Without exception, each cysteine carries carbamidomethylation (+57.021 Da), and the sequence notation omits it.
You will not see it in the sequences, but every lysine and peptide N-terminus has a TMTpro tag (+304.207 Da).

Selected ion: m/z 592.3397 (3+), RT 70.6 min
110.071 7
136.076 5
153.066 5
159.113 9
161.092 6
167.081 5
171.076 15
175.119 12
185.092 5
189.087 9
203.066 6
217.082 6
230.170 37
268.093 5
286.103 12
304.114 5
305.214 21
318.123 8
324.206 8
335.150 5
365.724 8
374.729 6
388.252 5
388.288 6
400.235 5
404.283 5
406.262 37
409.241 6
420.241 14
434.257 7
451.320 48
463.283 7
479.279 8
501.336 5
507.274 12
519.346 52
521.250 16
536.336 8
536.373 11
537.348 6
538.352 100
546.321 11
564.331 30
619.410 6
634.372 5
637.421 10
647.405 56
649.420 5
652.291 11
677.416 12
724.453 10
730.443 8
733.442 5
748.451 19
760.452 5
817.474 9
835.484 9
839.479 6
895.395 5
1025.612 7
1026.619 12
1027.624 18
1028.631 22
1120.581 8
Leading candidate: TLQTSTDSVSK, very high, 99%
Monoisotopic mass: 1773.9969 Da; Bonds covered: 10 of 10; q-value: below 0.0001; Taxon: Homo sapiens; Precursor neutral mass: 1773.997 Da; Stretches of unproven order: none
Peaks accounted for:
451.320  y1
538.352  y2
637.421  y3
724.453  y4
839.479  y5
420.241  y5++
406.262  b1
519.346  b2
647.405  b3
748.451  b4
835.484  b5
501.336  b2-H2O
730.443  b4-H2O
817.474  b5-H2O
1120.581  b8-H2O
619.410  a3
161.092  internal-TS-CO
171.076  internal-TS-H2O
189.087  internal-TS
203.066  internal-DS
217.082  internal-TD
286.103  internal-STD-H2O
304.114  internal-STD
305.214  tag ion
Probably co-isolated: TGTLTTNQMSVCR/3 at m/z 591.64, with y1 175.119, y2 335.150, b2 463.283, y4 521.250, b3 564.331, y5 652.291, b4 677.416

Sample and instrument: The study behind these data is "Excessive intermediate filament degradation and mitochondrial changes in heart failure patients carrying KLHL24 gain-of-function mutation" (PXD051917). Sample origin: Homo sapiens. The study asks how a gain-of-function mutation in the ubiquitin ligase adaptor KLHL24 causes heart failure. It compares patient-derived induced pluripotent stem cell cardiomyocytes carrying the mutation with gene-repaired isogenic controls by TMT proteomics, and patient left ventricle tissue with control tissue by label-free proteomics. Digestion was done with trypsin. Acquisition: HCD on Orbitrap Exploris 480.